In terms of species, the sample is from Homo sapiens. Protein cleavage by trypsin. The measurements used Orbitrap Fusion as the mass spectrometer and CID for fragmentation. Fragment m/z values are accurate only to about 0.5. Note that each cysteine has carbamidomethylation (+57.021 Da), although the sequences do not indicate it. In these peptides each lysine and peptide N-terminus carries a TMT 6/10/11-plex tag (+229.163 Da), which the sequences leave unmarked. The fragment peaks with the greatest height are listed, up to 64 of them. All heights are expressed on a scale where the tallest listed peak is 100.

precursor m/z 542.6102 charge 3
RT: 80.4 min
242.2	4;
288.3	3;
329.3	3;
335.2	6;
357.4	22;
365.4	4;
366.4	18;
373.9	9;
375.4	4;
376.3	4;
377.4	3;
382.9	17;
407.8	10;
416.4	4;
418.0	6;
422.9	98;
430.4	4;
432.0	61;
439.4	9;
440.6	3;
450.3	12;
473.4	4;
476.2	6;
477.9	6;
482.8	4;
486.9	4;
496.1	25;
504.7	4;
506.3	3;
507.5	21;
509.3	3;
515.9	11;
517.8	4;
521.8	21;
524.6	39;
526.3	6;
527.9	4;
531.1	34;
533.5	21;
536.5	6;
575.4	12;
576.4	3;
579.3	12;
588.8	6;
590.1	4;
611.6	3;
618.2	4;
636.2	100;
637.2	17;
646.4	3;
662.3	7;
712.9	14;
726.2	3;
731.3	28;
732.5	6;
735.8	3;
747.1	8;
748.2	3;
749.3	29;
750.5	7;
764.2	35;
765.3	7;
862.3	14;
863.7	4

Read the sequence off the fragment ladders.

The neutral mass calculated from the precursor m/z 542.6102 and charge 3+ is 1624.809 Da.

y series, read from the C-terminus, beginning at water plus a proton (19.018):
y2 335.2: +316.2 = possibly C(+57.02) + R (order not shown)
y3 450.3: +115.1 = D
y4 579.3: +129.0 = E
y5 636.2: +56.9 = G
y6 764.2: +128.0 = Q
Subtracting the last y ion from MH+: 861.6 = a gap, not read here

b ladder, read from the N-terminal end, beginning with a proton (1.007):
b2 476.2: +475.2 = possibly D + M, or F + V, or M(+15.99) + V, after taking off the terminal +229.16 (order not shown)
b3 575.4: +99.2 = V
b4 662.3: +86.9 = S
b5 749.3: +87.0 = S
b6 862.3: +113.0 = L/I

The steps fix [475.2]VSSLQGED[316.2], where a mass stands for residues that they leave open. I and L are not distinguished.

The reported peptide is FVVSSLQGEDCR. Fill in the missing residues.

475.2 Da is (tmt)-FV, whose residues add up to 475.300.
316.2 Da is C(cam)R, whose residues add up to 316.132.
The whole peptide comes to 1624.808 Da, against 1624.809 measured.

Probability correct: 99%
Fragment assignments:
335.2	y2
382.9	y6^2
422.9	b6-H2O^2
432.0	b6^2
439.4	y7^2
450.3	y3
476.2	b2
482.8	y8^2
496.1	b7^2
524.6	b8^2
526.3	y9^2
575.4	b3
576.4	b3 M+1
579.3	y4
636.2	y5
637.2	y5 M+1
662.3	b4
731.3	b5-H2O
732.5	b5-H2O M+1
749.3	b5
750.5	b5 M+1
764.2	y6
765.3	y6 M+1
862.3	b6